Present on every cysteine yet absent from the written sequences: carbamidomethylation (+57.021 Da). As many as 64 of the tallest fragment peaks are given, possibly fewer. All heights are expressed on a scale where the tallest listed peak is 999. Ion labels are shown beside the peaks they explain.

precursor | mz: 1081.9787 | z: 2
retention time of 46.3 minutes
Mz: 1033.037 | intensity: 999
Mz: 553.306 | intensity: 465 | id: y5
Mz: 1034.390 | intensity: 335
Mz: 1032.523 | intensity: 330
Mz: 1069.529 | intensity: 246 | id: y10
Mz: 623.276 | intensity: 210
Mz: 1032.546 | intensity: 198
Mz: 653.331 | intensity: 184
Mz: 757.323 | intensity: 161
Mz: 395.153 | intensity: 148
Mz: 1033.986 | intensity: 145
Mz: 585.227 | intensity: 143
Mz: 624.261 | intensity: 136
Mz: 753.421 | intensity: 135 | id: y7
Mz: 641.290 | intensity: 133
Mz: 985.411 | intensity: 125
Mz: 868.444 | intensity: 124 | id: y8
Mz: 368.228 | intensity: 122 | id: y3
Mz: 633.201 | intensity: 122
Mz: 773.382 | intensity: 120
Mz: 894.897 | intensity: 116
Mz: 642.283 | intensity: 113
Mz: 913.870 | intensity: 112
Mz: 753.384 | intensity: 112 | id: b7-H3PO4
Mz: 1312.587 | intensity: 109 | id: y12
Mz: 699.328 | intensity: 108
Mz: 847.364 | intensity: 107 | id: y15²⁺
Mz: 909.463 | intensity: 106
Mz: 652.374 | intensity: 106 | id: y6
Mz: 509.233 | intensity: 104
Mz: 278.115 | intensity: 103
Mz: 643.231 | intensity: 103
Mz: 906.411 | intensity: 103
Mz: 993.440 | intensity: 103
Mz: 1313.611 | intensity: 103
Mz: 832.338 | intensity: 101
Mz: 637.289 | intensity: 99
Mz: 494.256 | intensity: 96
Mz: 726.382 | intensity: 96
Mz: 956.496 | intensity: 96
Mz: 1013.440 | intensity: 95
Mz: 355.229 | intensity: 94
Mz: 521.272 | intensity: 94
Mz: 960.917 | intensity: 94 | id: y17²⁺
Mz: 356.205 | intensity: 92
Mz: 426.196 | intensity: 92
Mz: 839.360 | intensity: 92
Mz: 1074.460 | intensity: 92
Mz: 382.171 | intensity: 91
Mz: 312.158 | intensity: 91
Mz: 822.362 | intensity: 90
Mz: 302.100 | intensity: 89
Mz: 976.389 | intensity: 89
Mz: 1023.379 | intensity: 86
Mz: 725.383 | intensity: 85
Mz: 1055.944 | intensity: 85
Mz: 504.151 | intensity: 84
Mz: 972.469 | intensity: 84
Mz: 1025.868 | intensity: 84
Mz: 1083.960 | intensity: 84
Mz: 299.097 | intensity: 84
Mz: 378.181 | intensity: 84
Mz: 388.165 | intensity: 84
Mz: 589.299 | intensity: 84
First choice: IELNDS(ph)VNENSDTVGQIVH (secure, 98%)
Mods: phosphorylation on S6
Calculated mass: 2161.9529 Da
Precursor mass error: -4.6 ppm
Matched intensity: 18%
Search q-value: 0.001
Precursor neutral mass: 2161.943 Da
Termini: one end was not made by the enzyme
Stretches of unproven order: I1-E2, L3-N4, D5-V7, N8-E9, N10-S11, G15-Q16, I17-H19

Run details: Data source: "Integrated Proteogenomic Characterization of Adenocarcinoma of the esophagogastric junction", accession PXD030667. Material from Homo sapiens was analysed. Proteolytic enzyme: trypsin. Data acquired on autoflex.